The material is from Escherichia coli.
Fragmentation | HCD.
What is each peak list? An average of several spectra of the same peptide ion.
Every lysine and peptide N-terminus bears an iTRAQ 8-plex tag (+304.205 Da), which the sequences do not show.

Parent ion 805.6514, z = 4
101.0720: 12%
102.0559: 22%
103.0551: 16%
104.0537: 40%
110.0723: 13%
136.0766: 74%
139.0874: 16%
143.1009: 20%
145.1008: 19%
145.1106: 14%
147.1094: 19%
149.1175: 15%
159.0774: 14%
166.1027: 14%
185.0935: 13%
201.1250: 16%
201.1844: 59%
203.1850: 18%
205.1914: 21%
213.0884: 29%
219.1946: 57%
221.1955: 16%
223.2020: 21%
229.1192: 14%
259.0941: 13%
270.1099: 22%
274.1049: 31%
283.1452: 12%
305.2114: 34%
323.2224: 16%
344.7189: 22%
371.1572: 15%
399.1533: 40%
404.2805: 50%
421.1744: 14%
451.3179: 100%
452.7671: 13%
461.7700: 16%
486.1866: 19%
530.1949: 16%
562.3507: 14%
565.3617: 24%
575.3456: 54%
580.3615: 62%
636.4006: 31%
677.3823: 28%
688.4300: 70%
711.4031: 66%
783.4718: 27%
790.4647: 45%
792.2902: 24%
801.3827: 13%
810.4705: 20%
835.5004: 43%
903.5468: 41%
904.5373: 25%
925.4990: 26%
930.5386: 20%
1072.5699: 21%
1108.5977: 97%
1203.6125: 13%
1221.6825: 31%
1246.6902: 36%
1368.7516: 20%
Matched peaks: 102.0559 -> E immonium | 104.0537 -> M immonium | 136.0766 -> Y immonium | 159.0774 -> int SA | 185.0935 -> int SP | 201.1250 -> int DL-CO | 213.0884 -> int PD | 229.1192 -> int DL | 270.1099 -> int PDG | 274.1049 -> int SAD | 305.2114 -> tag ion | 399.1533 -> int PDGE | 404.2805 -> b1+ | 421.1744 -> int FSAD | 451.3179 -> y1+ | 530.1949 -> int PDGEM | 562.3507 -> y2-H2O+ | 575.3456 -> b3+ | 580.3615 -> y2+ | 688.4300 -> b4+ | 711.4031 -> y3+ | 801.3827 -> y11++ | 810.4705 -> y4+ | 835.5004 -> b5+ | 925.4990 -> y5+ | 1072.5699 -> y6+ | 1108.5977 -> b8+ | 1203.6125 -> y7+ | 1221.6825 -> b9+ | 1368.7516 -> b10+
Proposed peptide: VGNLFSADLFYSPDGEMFDVMEK
Estimated probability: 99%
Intensity explained: 58%
Backbone bonds with an ion: 15 of 22
From protein: Purine nucleoside phosphorylase DeoD-type (deoD, P0ABP8)
Protein positions: 151-173
Order taken from the database: G2-N3, S6-D8, Y11-S12, P13-E16